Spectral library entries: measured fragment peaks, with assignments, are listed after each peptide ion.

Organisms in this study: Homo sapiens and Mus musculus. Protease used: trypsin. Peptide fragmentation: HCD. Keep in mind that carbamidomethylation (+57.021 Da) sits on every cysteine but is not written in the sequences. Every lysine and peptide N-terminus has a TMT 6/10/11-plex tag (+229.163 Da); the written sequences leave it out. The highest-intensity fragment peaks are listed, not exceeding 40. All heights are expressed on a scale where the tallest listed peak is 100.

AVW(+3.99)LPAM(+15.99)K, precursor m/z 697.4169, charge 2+
{1237.696, 3}, {1236.671, 3}, {1175.713, 7}, {1172.702, 9}, {1171.703, 3}, {1100.671, 2}, {1029.618, 5}, {930.558, 7} [y6-CH4SO], {913.530, 5}, {871.517, 4} [b6]
{740.488, 9} [y5-CH4SO], {735.952, 3}, {703.432, 31} [b4], {691.399, 14} [y4], {675.434, 8} [a4], {674.388, 2}, {665.416, 100} [p-CH4SO++], {665.283, 3}, {627.402, 59} [y4-CH4SO], {590.349, 44} [b3]
{562.355, 5} [a3], {536.306, 4}, {530.349, 3} [y3-CH4SO], {459.313, 8} [y2-CH4SO], {457.260, 4}, {417.302, 20}, {400.275, 14} [b2], {376.275, 12} [y1], {372.280, 8} [a2], {360.243, 3}
{301.243, 3}, {301.207, 22} [b1], {290.148, 2}, {273.212, 13} [a1], {272.172, 3}, {248.181, 5}, {230.170, 34} [tag ion], {175.156, 3}, {175.119, 5}, {110.071, 3}
Reliability: 90%

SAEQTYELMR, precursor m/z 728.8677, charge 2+
{1302.607, 72}, {1301.609, 62}, {1299.598, 100}, {1298.600, 60}, {1284.588, 17}, {1281.575, 17}, {1227.564, 35}, {1151.569, 23} [b8], {1140.532, 27} [y9], {1038.490, 90} [b7]
{1010.492, 15} [a7], {940.453, 29} [y7], {909.450, 29} [b6], {837.511, 16}, {812.394, 18} [y6], {746.386, 70} [b5], {720.358, 20} [p-NH3++], {719.862, 20} [p-H2O++], {711.351, 17} [y5], {706.854, 15}
{679.375, 23}, {645.339, 46} [b4], {584.370, 26}, {517.282, 48} [b3], {447.312, 32}, {419.244, 53} [y3], {402.217, 15} [y3-NH3], {388.239, 19} [b2], {376.276, 33}, {364.692, 21}
{317.202, 36} [b1], {293.113, 15} [int(YE)], {292.689, 40}, {289.207, 16} [a1], {289.133, 32} [y2-NH3], {230.170, 92} [tag ion], {175.119, 98} [y1], {158.092, 17} [y1-NH3], {136.075, 40} [Y immonium], {110.071, 20}
Reliability: 99%

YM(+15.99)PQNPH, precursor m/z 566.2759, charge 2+
{879.429, 33} [b5], {851.432, 7} [a5], {815.427, 77} [b5-CH4SO], {798.398, 7}, {787.434, 23}, {770.410, 7}, {765.389, 9} [b4], {737.389, 9} [a4], {701.384, 30} [b4-CH4SO], {673.391, 16}
{592.287, 6} [y5], {590.355, 7}, {540.270, 71} [b2], {534.279, 27} [p-CH4SO++], {525.765, 17}, {503.769, 14}, {502.283, 11}, {476.271, 44} [b2-CH4SO], {448.276, 7}, {427.739, 11}
{408.702, 6}, {393.234, 33} [b1], {383.197, 6}, {365.239, 44} [a1], {340.162, 9} [int(PQN)], {327.677, 16}, {323.135, 12}, {295.679, 10}, {270.640, 7}, {253.129, 100} [y2]
{248.182, 8}, {245.139, 6}, {235.119, 76} [y2-H2O], {230.170, 41} [tag ion], {226.118, 13} [int(PQ)], {207.124, 16}, {175.119, 12}, {156.076, 74} [y1], {115.086, 8}, {110.071, 33} [H immonium]
Reliability: 99%

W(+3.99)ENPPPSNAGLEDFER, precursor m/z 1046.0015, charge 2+
{1933.901, 10}, {1671.737, 14} [y15], {1542.722, 17} [y14], {1525.683, 9} [y14-NH3], {1428.665, 82} [y13], {1411.652, 14} [y13-NH3], {1368.655, 8}, {1331.616, 46} [y12], {1314.603, 8} [y12-NH3], {1279.431, 7}
{1234.556, 28} [y11], {1157.504, 9}, {1050.477, 7} [y9], {1037.508, 12}, {978.440, 7}, {936.440, 13} [y8], {888.458, 6}, {881.396, 12}, {865.406, 10} [y7], {760.382, 21} [b4]
{743.368, 7}, {666.314, 16} [y12++], {664.318, 13}, {663.328, 100} [b3], {646.306, 9} [b3-NH3], {635.332, 27} [a3], {601.381, 6}, {566.251, 9} [y4], {549.286, 71} [b2], {521.291, 29} [a2]
{473.254, 11}, {451.229, 64} [y3], {420.243, 53} [b1], {376.275, 18}, {247.196, 59}, {230.169, 62} [tag ion], {176.159, 7}, {175.118, 30} [y1], {173.150, 8}, {158.092, 7} [y1-NH3]
Reliability: 90%

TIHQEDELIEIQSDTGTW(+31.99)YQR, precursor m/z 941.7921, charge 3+
{1516.647, 5}, {1498.687, 5}, {1437.705, 5}, {1387.640, 5} [y11 isotope], {1386.625, 4} [y11], {1273.546, 15} [y10], {1256.539, 6}, {1195.602, 8} [b8], {1145.487, 18} [y9], {1082.527, 14} [b7]
{1058.454, 7} [y8], {953.490, 8} [b6], {943.421, 22} [y7], {938.423, 6}, {842.372, 7} [y6], {709.423, 8} [b4], {684.309, 5} [y4], {667.281, 13} [y4-NH3], {654.853, 7} [b9++], {598.312, 30} [b8++]
{589.802, 6} [b8-NH3++], {584.314, 7}, {581.361, 30} [b3], {575.312, 6}, {546.379, 5}, {541.768, 100} [b7++], {533.261, 5} [b7-NH3++], {527.770, 15}, {477.247, 43} [b6++], {466.239, 5} [y3]
{444.302, 16} [b2], {419.733, 11} [b5++], {376.276, 8}, {355.213, 19} [b4++], {331.216, 7} [b1], {299.696, 6}, {230.169, 14} [tag ion], {183.055, 9}, {178.294, 6}, {110.071, 5} [H immonium]
Reliability: 90%